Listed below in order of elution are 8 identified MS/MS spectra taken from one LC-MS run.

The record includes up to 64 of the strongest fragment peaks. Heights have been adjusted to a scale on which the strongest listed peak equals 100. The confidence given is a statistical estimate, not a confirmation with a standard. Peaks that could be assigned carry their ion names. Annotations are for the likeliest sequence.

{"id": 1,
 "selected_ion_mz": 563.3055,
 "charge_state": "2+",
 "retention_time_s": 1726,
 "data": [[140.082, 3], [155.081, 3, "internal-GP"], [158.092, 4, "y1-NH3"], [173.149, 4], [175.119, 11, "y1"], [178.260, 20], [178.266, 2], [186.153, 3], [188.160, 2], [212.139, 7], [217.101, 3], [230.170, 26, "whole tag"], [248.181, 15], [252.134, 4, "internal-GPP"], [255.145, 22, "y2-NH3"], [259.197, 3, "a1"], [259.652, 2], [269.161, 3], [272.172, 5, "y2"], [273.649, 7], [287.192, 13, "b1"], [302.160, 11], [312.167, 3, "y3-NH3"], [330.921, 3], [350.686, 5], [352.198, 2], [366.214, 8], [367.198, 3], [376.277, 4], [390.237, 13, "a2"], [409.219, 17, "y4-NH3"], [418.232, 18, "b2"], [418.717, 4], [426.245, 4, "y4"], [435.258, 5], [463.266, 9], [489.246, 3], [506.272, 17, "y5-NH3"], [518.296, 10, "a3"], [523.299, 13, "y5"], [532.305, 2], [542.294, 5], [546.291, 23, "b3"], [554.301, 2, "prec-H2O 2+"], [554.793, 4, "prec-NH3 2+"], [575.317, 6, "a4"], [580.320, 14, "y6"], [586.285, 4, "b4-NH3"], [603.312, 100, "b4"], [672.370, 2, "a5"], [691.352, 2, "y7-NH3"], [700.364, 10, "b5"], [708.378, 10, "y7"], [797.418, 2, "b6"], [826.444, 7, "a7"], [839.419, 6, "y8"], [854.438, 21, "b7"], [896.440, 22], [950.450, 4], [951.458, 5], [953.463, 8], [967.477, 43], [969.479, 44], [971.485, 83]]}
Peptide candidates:
  [TMT6plex]-GMQGPPGPR | 0.99
Chemical formula: C45[13C]4H81N14[15N]O13S | Precursor mass error: +0.1 ppm | Measured neutral mass: 1124.596 Da

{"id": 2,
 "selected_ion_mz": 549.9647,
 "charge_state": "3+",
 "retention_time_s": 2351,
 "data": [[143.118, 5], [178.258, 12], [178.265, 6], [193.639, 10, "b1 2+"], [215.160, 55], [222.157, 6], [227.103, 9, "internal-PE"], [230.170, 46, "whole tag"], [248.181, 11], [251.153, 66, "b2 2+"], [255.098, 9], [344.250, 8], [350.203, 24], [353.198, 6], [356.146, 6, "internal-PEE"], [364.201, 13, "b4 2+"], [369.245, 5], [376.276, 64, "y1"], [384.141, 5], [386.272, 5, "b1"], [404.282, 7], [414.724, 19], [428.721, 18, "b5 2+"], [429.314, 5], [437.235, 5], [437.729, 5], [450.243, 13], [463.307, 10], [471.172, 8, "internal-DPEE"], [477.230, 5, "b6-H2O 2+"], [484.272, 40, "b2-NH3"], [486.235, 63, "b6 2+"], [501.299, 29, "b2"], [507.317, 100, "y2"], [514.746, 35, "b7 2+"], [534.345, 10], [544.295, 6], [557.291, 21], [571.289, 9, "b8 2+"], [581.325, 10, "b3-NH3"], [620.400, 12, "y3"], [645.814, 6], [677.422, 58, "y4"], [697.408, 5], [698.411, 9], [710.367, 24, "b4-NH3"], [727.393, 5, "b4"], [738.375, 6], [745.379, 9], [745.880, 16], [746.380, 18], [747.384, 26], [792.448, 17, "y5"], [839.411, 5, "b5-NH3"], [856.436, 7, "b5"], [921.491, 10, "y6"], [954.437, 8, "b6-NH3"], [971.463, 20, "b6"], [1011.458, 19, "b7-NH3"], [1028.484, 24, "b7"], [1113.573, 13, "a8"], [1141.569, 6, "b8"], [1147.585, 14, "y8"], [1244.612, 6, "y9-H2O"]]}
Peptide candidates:
  [TMT6plex]-RDPEEDGIMK[TMT6plex] | 0.99
Chemical formula: C64[13C]8H120N16[15N]2O23S | Precursor mass error: +1.2 ppm | Measured neutral mass: 1646.872 Da

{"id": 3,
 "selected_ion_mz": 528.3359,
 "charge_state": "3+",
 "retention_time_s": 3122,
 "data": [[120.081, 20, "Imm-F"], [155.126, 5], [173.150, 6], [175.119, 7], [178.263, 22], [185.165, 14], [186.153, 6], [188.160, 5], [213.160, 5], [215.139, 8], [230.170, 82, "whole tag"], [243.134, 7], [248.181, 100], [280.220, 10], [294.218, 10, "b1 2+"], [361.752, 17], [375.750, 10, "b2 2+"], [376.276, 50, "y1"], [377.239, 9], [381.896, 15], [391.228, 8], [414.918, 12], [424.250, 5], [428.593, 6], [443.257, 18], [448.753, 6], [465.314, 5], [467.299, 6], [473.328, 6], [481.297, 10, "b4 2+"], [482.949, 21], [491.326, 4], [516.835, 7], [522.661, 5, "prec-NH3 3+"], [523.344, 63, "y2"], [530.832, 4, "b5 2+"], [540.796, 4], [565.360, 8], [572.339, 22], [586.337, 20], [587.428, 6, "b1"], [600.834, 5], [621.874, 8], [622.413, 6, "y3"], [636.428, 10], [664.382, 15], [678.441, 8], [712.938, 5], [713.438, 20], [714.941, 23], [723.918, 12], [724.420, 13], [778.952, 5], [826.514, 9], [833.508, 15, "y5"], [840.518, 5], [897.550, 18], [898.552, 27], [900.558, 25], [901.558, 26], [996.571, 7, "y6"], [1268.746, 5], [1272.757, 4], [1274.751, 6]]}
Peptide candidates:
  [TMT6plex]-K[TMT6plex]YPNVFK[TMT6plex] | 0.98
Chemical formula: C68[13C]12H126N13[15N]3O16 | Precursor mass error: +0.5 ppm | Measured neutral mass: 1581.986 Da

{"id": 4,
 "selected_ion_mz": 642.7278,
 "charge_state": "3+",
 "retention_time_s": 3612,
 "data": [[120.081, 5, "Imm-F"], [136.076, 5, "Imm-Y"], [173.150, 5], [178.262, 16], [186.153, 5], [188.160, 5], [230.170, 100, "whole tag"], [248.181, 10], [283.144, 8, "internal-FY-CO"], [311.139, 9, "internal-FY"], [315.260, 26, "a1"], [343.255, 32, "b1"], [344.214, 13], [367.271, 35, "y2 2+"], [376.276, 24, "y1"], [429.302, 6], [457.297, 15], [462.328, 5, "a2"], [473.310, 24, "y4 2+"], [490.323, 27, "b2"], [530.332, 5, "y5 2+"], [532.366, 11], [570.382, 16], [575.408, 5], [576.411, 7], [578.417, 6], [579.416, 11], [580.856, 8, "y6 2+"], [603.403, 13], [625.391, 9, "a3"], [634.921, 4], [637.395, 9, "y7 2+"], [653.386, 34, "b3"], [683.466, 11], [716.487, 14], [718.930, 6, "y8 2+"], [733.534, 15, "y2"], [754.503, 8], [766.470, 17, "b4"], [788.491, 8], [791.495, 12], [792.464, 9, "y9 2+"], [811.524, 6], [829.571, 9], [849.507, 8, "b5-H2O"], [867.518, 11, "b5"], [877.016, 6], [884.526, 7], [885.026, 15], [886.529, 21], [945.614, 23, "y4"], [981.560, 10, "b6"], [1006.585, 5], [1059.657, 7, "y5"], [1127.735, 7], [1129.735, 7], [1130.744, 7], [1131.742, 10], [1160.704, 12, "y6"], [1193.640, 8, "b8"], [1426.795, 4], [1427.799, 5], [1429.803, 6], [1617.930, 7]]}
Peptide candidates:
  [TMT6plex]-IFYITNPDK[TMT6plex]K[TMT6plex] | 0.99
Chemical formula: C83[13C]12H151N16[15N]3O22 | Precursor mass error: +1.1 ppm | Organism: Cricetulus griseus | Measured neutral mass: 1925.162 Da
Likely co-fragmented peptide: [TMT6plex]-NLILAGVK[TMT6plex] [z=2] - 457.297 b2; 532.366 y3; 570.382 b3; 603.403 y4; 683.466 b4; 716.487 y5; 754.503 b5; 811.524 b6; 829.571 y6

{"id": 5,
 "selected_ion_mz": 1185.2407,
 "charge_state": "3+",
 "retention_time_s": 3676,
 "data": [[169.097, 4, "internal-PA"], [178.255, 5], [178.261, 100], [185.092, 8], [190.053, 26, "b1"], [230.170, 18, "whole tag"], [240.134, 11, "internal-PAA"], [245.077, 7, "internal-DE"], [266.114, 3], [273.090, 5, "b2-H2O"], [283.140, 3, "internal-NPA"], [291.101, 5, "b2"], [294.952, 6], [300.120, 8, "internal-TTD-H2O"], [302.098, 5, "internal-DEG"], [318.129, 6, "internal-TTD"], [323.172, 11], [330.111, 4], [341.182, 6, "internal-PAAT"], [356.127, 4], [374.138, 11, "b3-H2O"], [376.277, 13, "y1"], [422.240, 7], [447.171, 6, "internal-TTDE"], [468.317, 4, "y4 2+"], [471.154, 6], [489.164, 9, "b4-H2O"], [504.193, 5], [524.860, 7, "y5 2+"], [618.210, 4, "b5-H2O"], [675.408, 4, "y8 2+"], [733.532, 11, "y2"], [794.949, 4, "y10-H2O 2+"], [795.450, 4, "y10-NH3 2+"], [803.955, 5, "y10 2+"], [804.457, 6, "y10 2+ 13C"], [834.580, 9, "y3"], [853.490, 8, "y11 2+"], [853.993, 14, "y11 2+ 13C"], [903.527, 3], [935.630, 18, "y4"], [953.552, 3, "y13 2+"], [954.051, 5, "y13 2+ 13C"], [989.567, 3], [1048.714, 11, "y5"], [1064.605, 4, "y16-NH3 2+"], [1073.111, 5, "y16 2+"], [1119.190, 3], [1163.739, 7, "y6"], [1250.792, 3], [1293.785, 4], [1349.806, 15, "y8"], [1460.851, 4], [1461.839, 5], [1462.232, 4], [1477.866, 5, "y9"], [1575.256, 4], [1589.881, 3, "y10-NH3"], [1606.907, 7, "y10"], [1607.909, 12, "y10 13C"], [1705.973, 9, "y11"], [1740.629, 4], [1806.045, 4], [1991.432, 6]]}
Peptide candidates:
  [Acetyl]-M[Oxidation]TTDEGTSNNGENPAATVVEQGEDITTK[TMT6plex]K[TMT6plex] | 0.99
Chemical formula: C140[13C]8H243N37[15N]2O59S | Precursor mass error: -3.9 ppm | Measured neutral mass: 3552.700 Da

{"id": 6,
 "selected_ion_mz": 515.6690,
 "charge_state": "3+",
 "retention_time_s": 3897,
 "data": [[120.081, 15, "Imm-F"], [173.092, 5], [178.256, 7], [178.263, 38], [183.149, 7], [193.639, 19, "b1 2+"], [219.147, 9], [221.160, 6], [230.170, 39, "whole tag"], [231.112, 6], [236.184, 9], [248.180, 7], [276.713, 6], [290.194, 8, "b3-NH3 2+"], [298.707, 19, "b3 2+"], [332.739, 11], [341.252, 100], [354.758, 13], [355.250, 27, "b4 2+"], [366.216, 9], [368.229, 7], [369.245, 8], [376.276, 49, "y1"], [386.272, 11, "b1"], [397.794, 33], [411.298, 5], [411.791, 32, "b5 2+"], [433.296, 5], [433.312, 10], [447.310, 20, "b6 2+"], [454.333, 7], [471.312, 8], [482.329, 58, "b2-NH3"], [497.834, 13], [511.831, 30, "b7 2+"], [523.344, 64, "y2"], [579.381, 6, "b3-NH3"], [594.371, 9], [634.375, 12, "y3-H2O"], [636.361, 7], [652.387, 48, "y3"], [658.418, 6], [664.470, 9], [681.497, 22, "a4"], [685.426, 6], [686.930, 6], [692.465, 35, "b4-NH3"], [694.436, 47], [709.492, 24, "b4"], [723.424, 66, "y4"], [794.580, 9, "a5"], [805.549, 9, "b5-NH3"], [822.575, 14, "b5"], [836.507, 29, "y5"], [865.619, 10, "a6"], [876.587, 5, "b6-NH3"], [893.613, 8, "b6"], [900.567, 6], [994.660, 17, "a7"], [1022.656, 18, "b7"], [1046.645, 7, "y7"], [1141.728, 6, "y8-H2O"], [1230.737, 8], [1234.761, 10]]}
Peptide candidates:
  [TMT6plex]-RLPILAEFK[TMT6plex] | 0.99
Chemical formula: C68[13C]8H127N15[15N]2O16 | Precursor mass error: -0.3 ppm | Measured neutral mass: 1543.985 Da

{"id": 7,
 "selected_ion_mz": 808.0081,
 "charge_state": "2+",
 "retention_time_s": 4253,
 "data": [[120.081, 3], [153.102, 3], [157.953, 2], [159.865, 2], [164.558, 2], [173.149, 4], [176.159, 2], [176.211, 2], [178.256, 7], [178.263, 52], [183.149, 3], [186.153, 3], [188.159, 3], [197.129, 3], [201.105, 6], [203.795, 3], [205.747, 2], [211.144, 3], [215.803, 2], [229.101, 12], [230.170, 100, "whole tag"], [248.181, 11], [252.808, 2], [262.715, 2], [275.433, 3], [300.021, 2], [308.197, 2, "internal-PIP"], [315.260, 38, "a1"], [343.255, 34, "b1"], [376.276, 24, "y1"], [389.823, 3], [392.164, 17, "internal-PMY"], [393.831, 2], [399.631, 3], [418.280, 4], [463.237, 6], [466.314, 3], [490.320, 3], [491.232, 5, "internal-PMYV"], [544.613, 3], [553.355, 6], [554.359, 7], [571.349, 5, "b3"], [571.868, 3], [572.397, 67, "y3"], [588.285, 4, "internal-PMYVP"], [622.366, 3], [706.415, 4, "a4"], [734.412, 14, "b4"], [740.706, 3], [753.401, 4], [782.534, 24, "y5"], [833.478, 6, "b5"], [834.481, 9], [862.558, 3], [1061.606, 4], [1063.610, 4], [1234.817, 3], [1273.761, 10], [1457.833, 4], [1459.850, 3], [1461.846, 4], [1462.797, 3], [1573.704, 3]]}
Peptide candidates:
  [TMT6plex]-IPMYVPIPVK[TMT6plex] | 0.95
Chemical formula: C73[13C]8H133N13[15N]2O16S | Precursor mass error: +2.0 ppm | Measured neutral mass: 1614.002 Da

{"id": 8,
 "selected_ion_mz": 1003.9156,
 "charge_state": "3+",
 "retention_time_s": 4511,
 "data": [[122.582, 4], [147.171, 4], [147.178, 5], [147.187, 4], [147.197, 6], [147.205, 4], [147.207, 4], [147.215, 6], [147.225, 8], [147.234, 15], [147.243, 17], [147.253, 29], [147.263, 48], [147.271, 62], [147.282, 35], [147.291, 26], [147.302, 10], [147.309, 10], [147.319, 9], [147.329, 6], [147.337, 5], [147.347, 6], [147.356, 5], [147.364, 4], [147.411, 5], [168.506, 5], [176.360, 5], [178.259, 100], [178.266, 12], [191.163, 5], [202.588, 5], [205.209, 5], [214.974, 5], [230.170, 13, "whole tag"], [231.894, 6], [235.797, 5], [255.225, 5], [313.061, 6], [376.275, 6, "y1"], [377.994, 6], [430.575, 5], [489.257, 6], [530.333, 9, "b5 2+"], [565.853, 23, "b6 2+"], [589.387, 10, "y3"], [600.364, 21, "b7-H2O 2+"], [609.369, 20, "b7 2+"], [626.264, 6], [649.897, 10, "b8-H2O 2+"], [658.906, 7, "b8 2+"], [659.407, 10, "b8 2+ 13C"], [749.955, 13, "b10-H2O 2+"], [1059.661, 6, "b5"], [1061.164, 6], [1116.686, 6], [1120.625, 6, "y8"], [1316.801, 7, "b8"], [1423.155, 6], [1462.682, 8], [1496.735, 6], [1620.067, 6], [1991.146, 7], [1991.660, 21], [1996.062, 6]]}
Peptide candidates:
  [TMT6plex]-K[TMT6plex]VEPFASVISLPYPFASEVNK[TMT6plex] | 0.90
Chemical formula: C134[13C]12H228N27[15N]3O37 | Precursor mass error: +1.8 ppm | Measured neutral mass: 3008.725 Da

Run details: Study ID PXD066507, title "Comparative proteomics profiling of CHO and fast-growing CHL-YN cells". Taxon: Cricetulus griseus. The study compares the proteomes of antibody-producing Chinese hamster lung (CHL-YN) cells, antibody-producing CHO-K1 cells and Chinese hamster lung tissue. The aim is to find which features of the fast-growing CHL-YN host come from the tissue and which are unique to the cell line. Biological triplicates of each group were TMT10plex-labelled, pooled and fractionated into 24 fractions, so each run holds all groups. The sample: tmt channels: CHO-K1-IgG cells, CHL-YN-IgG cells, lung tissue (triplicates); fraction: 23. Digest: trypsin. The mass spectrometer used was Orbitrap Fusion Lumos, with HCD as the fragmentation method.